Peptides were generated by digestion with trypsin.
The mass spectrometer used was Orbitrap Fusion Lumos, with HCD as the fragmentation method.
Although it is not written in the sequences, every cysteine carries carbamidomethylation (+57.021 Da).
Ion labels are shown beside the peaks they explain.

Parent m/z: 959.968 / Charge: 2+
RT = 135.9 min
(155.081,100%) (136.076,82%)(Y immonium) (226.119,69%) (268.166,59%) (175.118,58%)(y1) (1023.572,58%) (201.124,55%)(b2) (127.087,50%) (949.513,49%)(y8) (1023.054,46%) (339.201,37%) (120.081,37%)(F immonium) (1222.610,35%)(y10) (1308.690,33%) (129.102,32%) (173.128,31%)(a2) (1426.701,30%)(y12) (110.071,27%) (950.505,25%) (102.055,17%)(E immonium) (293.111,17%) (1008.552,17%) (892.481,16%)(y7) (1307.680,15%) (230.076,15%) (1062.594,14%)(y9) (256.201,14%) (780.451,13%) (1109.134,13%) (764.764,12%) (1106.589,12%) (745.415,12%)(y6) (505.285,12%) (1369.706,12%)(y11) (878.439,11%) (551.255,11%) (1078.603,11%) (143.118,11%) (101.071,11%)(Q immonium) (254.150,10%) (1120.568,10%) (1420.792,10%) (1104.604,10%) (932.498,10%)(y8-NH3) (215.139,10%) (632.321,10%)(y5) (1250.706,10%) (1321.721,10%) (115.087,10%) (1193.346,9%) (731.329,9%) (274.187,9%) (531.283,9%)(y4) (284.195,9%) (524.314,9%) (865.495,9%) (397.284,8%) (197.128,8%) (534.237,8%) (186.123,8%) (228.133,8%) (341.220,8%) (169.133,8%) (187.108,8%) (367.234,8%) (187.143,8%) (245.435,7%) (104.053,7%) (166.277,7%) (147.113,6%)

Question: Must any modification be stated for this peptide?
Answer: Negative.

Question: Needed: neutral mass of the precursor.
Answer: The neutral mass is 1917.921 Da, from (m/z − 1.00728) × 2.

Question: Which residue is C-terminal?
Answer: Arginine [R].

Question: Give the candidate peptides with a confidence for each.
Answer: SLYEGFCLGFLTQLDR 99%

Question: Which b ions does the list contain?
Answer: b2.